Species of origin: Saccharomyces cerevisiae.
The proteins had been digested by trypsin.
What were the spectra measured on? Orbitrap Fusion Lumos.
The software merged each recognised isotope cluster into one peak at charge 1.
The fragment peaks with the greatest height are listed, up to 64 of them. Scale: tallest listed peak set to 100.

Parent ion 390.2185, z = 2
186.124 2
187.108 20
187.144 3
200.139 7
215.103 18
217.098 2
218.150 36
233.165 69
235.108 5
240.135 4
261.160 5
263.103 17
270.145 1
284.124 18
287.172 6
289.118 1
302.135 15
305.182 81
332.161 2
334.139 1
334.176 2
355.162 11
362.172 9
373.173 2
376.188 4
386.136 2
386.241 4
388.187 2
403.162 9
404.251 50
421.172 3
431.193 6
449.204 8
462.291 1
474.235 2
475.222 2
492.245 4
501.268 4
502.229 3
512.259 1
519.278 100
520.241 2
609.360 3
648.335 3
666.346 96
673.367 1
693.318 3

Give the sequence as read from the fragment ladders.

With m/z 390.2185 and charge 2+, the precursor has a neutral mass of 778.422 Da.

y series, C-terminal end first, starting from the mass of water plus a proton (19.018):
y2 218.150: +199.132 = possibly A + K (order not shown)
y3 305.182: +87.032 = S
y4 404.251: +99.069 = V
y5 519.278: +115.027 = D
y6 666.346: +147.068 = F
Taking the last y ion from MH+ leaves 113.08 = L/I

b ladder as read from the N-terminus, with a proton (1.007) as the base:
b2 261.160: +260.153 = possibly F + L/I (order not shown)
b3 376.188: +115.028 = D

These singly charged ions give only part of the sequence: LFDVS[199.132 Da]. Mass does not tell L from I, so L stands for either.

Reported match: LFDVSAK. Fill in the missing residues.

AK weighs 199.132, for the gap of 199.132.
Total: 778.423 Da calculated, 778.422 Da from the precursor.

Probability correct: 0.98
Peak assignments: y5 (519.278) | y6 (666.346) | y3 (305.182) | a2 (233.165) | y4 (404.251) | y2 (218.150) | internal-VS (187.108) | internal-DVS-H2O (284.124) | internal-DV (215.103) | internal-FD (263.103) | internal-DVS (302.135) | internal-FDV (362.172) | internal-FDVS (449.204) | y2-H2O (200.139) | y3-H2O (287.172) | b2 (261.160) | internal-FD-CO (235.108) | y5-H2O (501.268) | y4-H2O (386.241) | b3 (376.188) | y6-H2O (648.335) | internal-DVSA (373.173)